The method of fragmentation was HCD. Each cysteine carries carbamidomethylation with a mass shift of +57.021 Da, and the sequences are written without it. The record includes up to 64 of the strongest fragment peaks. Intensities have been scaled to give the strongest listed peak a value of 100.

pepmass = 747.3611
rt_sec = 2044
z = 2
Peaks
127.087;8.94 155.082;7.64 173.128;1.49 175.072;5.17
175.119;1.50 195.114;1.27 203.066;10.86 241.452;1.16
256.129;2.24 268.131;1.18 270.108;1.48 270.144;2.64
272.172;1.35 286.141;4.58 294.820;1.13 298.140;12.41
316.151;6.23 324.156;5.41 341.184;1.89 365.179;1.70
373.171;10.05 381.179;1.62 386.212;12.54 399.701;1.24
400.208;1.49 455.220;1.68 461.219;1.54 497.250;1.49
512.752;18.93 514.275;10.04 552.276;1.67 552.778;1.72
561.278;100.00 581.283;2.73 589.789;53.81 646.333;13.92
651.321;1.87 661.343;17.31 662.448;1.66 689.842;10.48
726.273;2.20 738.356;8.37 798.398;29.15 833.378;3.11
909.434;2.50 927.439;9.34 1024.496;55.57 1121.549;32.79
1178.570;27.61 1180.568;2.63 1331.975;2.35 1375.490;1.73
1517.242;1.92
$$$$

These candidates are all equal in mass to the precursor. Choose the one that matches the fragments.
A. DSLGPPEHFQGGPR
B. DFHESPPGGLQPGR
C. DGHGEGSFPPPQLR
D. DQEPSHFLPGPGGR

A. Matched b and y ions per candidate: 20 for A, 2 for B, 3 for C and 3 for D.

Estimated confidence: 0.99
Marked peaks: 127.087 internal GP-CO; 155.082 internal GP; 175.072 a2; 175.119 y1; 195.114 internal PP; 203.066 b2; 272.172 y2; 298.140 b3-H2O; 316.151 b3; 324.156 internal PPE; 373.171 b4; 381.179 internal GPPE; 386.212 y4; 399.701 y7^2; 455.220 y8-H2O^2; 497.250 y5-NH3; 512.752 y9^2; 514.275 y5; 552.276 y10-H2O^2; 552.778 y10-H2O^2 isotope; 561.278 y10^2; 589.789 y11^2; 646.333 y12^2; 661.343 y6; 689.842 y13^2; 738.356 parent-H2O^2; 798.398 y7; 833.378 b8; 909.434 y8-H2O; 927.439 y8; 1024.496 y9; 1121.549 y10; 1178.570 y11